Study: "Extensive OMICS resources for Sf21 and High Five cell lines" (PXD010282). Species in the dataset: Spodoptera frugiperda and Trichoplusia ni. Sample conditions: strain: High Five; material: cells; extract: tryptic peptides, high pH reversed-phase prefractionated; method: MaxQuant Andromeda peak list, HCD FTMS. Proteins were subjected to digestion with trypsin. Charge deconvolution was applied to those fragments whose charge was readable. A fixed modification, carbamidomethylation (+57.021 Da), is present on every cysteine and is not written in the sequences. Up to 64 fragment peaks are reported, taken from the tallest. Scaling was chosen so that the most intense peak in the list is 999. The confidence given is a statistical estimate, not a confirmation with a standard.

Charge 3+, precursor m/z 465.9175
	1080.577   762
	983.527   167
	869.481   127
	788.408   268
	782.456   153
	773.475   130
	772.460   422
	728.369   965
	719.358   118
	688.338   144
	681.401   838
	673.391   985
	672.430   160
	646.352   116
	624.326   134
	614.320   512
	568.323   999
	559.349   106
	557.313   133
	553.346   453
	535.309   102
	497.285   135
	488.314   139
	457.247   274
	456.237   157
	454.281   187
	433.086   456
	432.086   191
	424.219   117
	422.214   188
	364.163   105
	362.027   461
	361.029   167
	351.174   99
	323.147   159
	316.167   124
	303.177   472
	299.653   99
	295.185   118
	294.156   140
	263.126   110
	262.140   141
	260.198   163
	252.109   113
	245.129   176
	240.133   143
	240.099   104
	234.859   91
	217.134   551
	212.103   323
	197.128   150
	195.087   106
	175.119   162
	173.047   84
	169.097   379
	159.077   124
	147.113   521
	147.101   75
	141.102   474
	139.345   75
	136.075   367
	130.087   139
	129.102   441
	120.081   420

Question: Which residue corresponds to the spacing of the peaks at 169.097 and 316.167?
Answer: Observed difference: 147.070. Matching residue: phenylalanine (F). Residue mass: 147.068.

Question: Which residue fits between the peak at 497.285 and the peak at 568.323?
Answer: gap=71.038; residue=alanine (A); residue mass=71.037

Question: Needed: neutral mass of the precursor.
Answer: A neutral mass of 1394.731 Da follows from (m/z − 1.00728) × 3.

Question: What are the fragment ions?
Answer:
147.113  y1 +K
497.285  y4 +NHV
568.323  y5 +A
681.401  y6 +L
782.456  y7 +T
869.481  y8 +S
983.527  y9 +N
1080.577  y10 +P
614.320  y11++ +F
169.097  b2 +AP
316.167  b3 +F
129.102  y1-H2O
130.087  y1-NH3
141.102  a2
323.147  internal ANH
422.214  internal ANHV
120.081  immonium F

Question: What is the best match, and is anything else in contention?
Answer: APFPNSTLANHVK
Conf.: 99%

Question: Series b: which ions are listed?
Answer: b2 and b3.

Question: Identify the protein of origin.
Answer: Metaxin-1 isoform X1 (LOC113503601, A0A7E5WMU3, Trichoplusia ni), residues 209 to 221.